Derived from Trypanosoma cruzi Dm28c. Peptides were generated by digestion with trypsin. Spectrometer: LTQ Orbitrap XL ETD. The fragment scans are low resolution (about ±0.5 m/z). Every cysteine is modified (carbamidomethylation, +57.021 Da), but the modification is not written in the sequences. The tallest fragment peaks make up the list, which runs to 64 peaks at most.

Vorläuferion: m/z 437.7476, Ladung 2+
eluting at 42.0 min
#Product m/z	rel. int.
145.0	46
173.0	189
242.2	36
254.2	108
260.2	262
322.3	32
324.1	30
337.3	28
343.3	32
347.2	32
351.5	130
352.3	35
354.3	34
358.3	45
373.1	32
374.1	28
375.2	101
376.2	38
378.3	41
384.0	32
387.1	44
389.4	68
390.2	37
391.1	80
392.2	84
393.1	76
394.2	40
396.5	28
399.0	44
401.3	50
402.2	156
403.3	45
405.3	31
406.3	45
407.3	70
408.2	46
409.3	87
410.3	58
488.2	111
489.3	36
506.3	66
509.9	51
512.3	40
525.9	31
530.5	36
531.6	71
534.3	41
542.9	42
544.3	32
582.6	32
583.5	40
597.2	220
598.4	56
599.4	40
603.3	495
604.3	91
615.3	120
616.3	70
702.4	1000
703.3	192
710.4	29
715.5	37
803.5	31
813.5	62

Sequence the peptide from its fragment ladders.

The precursor appears at m/z 437.7476 with charge 2+; its neutral mass is 873.481 Da.

y ladder from the C-terminus, baseline water + proton = 19.018:
y2 260.2: +241.2 = a gap that may be K/Q + L/I (this step gives no order)
y3 375.2: +115.0 = D
y4 488.2: +113.0 = L/I
y5 603.3: +115.1 = D
y6 702.4: +99.1 = V
y7 803.5: +101.1 = T
The whole peptide (MH+) lies 71.0 above the last y ion, matching A

Series: b; read from: N-terminus; start: a proton (1.007):
b2 173.0: +172.0 = a gap that may be A + T, or D + G (this step gives no order)
b4 387.1: +214.1 = a gap that may be D + V, or L/I + T (this step gives no order)
b6 615.3: +228.2 = a gap that may be D + L/I, or E + V, or M + P, or N + N (this step gives no order)
Delta (MH+ - H2O - last b): 241.2 = a gap that may be K/Q + L/I (this step gives no order)

So far the sequence reads ATVDLD<gap 241.2>, with masses in place of the unread parts. Leu and Ile weigh the same, so both are written L.

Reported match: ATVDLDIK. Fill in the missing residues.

241.2: IK, 241.179 by calculation
Calculated mass 873.481 Da; observed 873.481 Da.

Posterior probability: 0.99
Interpreted peaks: a2 = 145.0 | b2 = 173.0 | y2-H2O = 242.2 | b3-H2O = 254.2 | y2 = 260.2 | y6++ = 351.5 | y3 = 375.2 | b4 = 387.1 | y7++ = 402.2 | y4 = 488.2 | y4 13C = 489.3 | b6-H2O = 597.2 | b6-H2O 13C = 598.4 | y5 = 603.3 | y5 13C = 604.3 | b6 = 615.3 | y6 = 702.4 | y6 13C = 703.3 | b7-H2O = 710.4 | y7 = 803.5